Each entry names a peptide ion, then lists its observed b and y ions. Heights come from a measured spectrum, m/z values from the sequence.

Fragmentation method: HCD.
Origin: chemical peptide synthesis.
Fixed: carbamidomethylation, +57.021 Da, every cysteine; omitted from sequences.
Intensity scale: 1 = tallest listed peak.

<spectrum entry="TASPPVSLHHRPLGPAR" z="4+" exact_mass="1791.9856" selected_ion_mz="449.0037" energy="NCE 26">
<masses>173.0921 175.1190 260.1241 301.8472 347.5335 383.7378 414.2389 447.2617 452.2672 479.6126 511.9636 520.7967 540.9742 564.6533 577.3387 610.3671 620.8547 670.3889 718.9153 767.4417</masses>
<heights>0.24 0.02 0.04 0.01 0.02 0.01 0.02 0.02 0.09 0.53 1.00 0.06 0.37 0.01 0.03 0.03 0.16 0.10 0.96 0.03</heights>
<ion>"b2" "y1" "b3" "y8(3+)" "y9(3+)" "y7(2+)" "y11(3+)" "y12(3+)" "y8(2+)" "y13(3+)" "y14(3+)" "y9(2+)" "y15(3+)" "y16(3+)" "y10(2+)" "y6" "y11(2+)" "y12(2+)" "y13(2+)" "y14(2+)"</ion>
</spectrum>

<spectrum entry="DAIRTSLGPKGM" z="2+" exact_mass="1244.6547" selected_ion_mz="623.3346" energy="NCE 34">
<masses>150.0583 187.0713 207.0798 300.1554 322.6718 335.1747 379.2138 407.7245 432.2275 456.2509 456.2565 473.7606 489.2490 520.2984 530.3026 548.8091 557.3042 565.8212 602.3331 644.3362 689.3651 757.4203 790.4128 814.4418 911.4945 946.5139 1039.5895 1059.5979</masses>
<heights>0.02 0.03 0.04 0.01 0.01 0.05 0.01 0.04 0.10 0.06 0.06 0.01 0.10 0.03 0.02 0.29 0.03 0.11 0.02 0.10 0.01 0.27 0.02 1.00 0.02 0.02 0.04 0.01</heights>
<ion>"y1" "b2" "y2" "b3" "b6(2+)" "y3" "b7(2+)" "b8(2+)" "y4" "b9(2+)" "b4" "y9(2+)" "y5" "b10(2+)" "y10(2+)" "b11(2+)" "b5" "y11(2+)" "y6" "b6" "y7" "b7" "y8" "b8" "b9" "y9" "b10" "y10"</ion>
</spectrum>

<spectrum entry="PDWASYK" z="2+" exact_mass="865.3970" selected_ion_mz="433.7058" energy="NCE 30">
<masses>147.1128 213.0870 310.1761 397.2082 399.1663 468.2453 470.2034 557.2354 654.3246 769.3515</masses>
<heights>0.32 0.45 0.26 0.37 0.12 0.33 0.08 0.07 0.61 1.00</heights>
<ion>"y1" "b2" "y2" "y3" "b3" "y4" "b4" "b5" "y5" "y6"</ion>
</spectrum>

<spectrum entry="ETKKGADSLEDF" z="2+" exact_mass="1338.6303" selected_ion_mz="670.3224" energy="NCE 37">
<masses>166.0863 231.0975 281.1132 359.1925 365.6901 410.1558 465.7482 487.2875 530.2695 544.3090 587.7830 615.3461 730.3730 817.4050 930.4891 981.4524 1059.5317 1174.5586</masses>
<heights>1.00 0.04 0.62 0.03 0.02 0.03 0.01 0.04 0.02 0.07 0.05 0.07 0.07 0.11 0.09 0.02 0.05 0.03</heights>
<ion>"y1" "b2" "y2" "b3" "b7(2+)" "y3" "b9(2+)" "b4" "b10(2+)" "b5" "b11(2+)" "b6" "b7" "b8" "b9" "y9" "b10" "b11"</ion>
</spectrum>

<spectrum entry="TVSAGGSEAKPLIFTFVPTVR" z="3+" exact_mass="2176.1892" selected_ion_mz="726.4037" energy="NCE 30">
<masses>175.1190 201.1234 288.1554 359.1925 472.2878 571.3562 645.3845 718.4246 730.3932 881.4985 910.0093 945.5278 966.5407 989.0438 1289.7616</masses>
<heights>0.05 0.77 0.09 0.05 0.51 0.17 0.06 0.32 0.04 0.11 0.34 0.20 0.25 1.00 0.37</heights>
<ion>"y1" "b2" "b3" "b4" "y4" "y5" "y11(2+)" "y6" "b15(2+)" "y16(2+)" "y17(2+)" "y18(2+)" "y8" "y19(2+)" "y11"</ion>
</spectrum>

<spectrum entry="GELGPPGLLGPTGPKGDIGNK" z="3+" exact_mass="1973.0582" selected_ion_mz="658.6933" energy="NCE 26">
<masses>147.1128 187.0713 261.1557 300.1554 318.1772 357.1768 414.7323 431.2613 443.2431 454.2296 542.2933 546.2882 551.2824 570.8040 603.3097 608.3038 627.3461 683.8881 712.3988 721.3879 731.4046 760.9252 772.4094 809.4516 828.4574 828.9514 834.4720 837.9623 885.4789 891.4935 894.5043 1083.5793 1140.6007 1253.6848 1423.7904 1520.8431</masses>
<heights>0.02 0.34 0.01 0.13 0.03 0.18 0.01 0.13 0.01 0.03 0.03 0.01 0.01 0.17 0.01 0.01 0.18 0.05 0.14 0.01 0.01 0.78 0.01 1.00 0.01 0.02 0.01 0.89 0.01 0.01 0.17 0.03 0.05 0.02 0.01 0.01</heights>
<ion>"y1" "b2" "y2" "b3" "y3" "b4" "y8(2+)" "y4" "y9(2+)" "b5" "y11(2+)" "y5" "b6" "y12(2+)" "y6" "b7" "y13(2+)" "y14(2+)" "y15(2+)" "b8" "y7" "y16(2+)" "b17(2+)" "y17(2+)" "y8" "b18(2+)" "b9" "y18(2+)" "y9" "b10" "y19(2+)" "y11" "y12" "y13" "y15" "y16"</ion>
</spectrum>

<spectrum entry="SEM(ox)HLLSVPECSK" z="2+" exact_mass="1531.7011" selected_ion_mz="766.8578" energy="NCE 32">
<masses>147.1128 217.0819 234.1448 364.1173 394.1755 501.1762 523.2181 585.3028 614.2603 620.2708 658.8205 719.3392 727.3444 806.3713 814.3763 913.4448 919.4553 1032.5394 1169.5983</masses>
<heights>0.07 0.04 0.10 0.05 0.25 0.19 0.05 0.11 0.23 1.00 0.09 0.13 0.15 0.26 0.06 0.05 0.43 0.19 0.08</heights>
<ion>"y1" "b2" "y2" "b3" "y3" "b4" "y4" "y10(2+)" "b5" "y5" "y11(2+)" "y6" "b6" "y7" "b7" "b8" "y8" "y9" "y10"</ion>
</spectrum>

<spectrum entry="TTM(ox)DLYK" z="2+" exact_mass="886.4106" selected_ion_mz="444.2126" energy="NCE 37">
<masses>147.1128 203.1026 310.1761 423.2602 538.2871 685.3225 786.3702</masses>
<heights>1.00 0.21 0.83 0.27 0.45 0.36 0.10</heights>
<ion>"y1" "b2" "y2" "y3" "y4" "y5" "y6"</ion>
</spectrum>

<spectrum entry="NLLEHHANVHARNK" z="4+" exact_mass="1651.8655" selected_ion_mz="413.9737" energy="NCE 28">
<masses>147.1128 228.1343 313.1801 349.5249 395.2112 438.2254 455.2543 475.9201 488.2939 513.6148 523.7838 592.3132 625.3528 656.8345</masses>
<heights>0.05 0.07 0.07 0.12 0.50 0.23 0.15 1.00 0.09 0.28 0.32 0.18 0.06 0.07</heights>
<ion>"y1" "b2" "y5(2+)" "y9(3+)" "y10(3+)" "y11(3+)" "y8(2+)" "y12(3+)" "y4" "y13(3+)" "y9(2+)" "y10(2+)" "y5" "y11(2+)"</ion>
</spectrum>